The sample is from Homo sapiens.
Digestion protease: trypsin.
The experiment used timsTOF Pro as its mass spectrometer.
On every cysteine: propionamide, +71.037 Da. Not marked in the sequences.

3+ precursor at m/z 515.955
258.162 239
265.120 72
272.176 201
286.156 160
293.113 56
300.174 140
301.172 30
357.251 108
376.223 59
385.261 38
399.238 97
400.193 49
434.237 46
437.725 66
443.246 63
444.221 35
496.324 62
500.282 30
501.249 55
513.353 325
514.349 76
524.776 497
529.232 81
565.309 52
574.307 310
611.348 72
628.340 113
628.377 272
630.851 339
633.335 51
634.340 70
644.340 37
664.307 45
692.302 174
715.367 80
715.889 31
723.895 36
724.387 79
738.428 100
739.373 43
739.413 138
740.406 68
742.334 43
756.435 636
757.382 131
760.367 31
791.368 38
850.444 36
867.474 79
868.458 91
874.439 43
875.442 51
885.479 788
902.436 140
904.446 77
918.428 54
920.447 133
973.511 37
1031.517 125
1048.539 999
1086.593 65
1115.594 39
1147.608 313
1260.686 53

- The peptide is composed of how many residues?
  12 residues.

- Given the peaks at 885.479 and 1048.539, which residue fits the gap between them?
  Subtraction gives 163.060, which matches the residue mass of tyrosine (Y) (163.063).

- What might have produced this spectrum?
  1. VWLVYEQDRPLK, 0.99

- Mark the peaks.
  357.251: y3, 513.353: y4, 628.377: y5, 756.435: y6, 885.479: y7, 443.246: y7 2+, 1048.539: y8, 524.776: y8 2+, 1147.608: y9, 574.307: y9 2+, 1260.686: y10, 630.851: y10 2+, 723.895: y11 2+, 286.156: b2, 399.238: b3, 496.324: y4-NH3, 611.348: y5-NH3, 738.428: y6-H2O, 739.413: y6-NH3, 867.474: y7-H2O, 868.458: y7-NH3, 434.237: y7-H2O 2+, 1031.517: y8-NH3, 565.309: y9-H2O 2+, 715.367: y11-NH3 2+, 258.162: a2, 265.120: YE-CO internal, 293.113: YE internal, 376.223: LVY internal, 400.193: QDR internal

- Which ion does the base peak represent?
  The ion at m/z 1048.539 is y8, corresponding to the last 8 residues (YEQDRPLK), charge 1+.

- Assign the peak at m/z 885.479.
  The peak at m/z 885.479 is the ion y7, which here means the last 7 residues (EQDRPLK), charge 1+.

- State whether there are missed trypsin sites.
  No site was missed.

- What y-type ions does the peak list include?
  y3, y4, y5, y6, y7, y8, y9, y10 and y11.